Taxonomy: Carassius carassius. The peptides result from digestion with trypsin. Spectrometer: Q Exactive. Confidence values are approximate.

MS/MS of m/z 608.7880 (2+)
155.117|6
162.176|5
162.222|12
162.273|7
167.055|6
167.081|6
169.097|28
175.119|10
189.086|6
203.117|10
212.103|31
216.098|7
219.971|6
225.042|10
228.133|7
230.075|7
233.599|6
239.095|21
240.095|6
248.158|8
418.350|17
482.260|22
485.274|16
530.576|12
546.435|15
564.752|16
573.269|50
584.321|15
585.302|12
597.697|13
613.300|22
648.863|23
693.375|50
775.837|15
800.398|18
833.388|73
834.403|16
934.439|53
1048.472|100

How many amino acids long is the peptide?
The peptide has 11 residues.

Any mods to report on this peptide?
Nope.

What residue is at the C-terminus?
K (lysine).

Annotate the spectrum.
- 248.158: y2+
- 482.260: y4+
- 613.300: y5+
- 833.388: y7+
- 934.439: y8+
- 1048.472: y9+
- 573.269: y10++
- 169.097: b2+
- 564.752: y10-NH3++
- 212.103: PN internal
- 216.098: NT internal

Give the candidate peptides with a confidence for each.
APNTGYMSFTK
Match probability: 99%

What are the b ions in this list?
b2.

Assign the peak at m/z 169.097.
The ion b2+ accounts for m/z 169.097: the first 2 residues (AP), charge 1+.

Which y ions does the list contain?
y2, y4, y5, y7, y8, y9 and y10.